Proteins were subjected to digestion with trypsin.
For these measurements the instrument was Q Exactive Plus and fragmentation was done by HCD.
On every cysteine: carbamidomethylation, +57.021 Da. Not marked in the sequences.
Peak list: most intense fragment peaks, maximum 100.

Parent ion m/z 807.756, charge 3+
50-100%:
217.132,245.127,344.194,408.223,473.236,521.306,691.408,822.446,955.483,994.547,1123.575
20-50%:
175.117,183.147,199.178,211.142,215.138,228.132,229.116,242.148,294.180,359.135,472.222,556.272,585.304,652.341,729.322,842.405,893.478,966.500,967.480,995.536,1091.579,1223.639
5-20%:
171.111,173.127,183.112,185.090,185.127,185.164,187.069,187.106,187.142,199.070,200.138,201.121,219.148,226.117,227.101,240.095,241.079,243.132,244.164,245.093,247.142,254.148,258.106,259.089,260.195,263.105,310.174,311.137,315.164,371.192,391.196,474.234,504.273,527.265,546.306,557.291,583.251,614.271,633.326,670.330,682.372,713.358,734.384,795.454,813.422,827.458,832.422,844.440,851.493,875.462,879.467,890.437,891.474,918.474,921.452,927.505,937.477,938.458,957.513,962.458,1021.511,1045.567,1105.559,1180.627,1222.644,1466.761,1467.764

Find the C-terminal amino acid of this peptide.
K (lysine).

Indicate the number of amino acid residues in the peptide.
Peptide length = 21 residues.

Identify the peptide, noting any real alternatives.
LEQPM[Oxidation]NLIPFVETAMGLLNFK
Confidence in the match: high, 99%

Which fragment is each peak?
294.180: y2 | 408.223: y3 | 521.306: y4 | 691.408: y6 | 822.446: y7 | 893.478: y8 | 994.547: y9 | 1123.575: y10 | 1222.644: y11 | 1466.761: y13 | 243.132: b2 | 371.192: b3 | 729.322: b6 | 842.405: b7 | 955.483: b8 | 391.196: y3-NH3 | 504.273: y4-NH3 | 1105.559: y10-H2O | 937.477: b8-H2O | 938.458: b8-NH3 | 215.138: a2 | 344.194: int PFV | 359.135: int PM[Oxidation]N | 472.222: int PM[Oxidation]NL | 473.236: int PFVE | 585.304: int PM[Oxidation]NLI | 1467.764: y13 13C

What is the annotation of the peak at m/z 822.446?
Identity of m/z 822.446: y7 - the last 7 residues (MGLLNFK), charge 1+.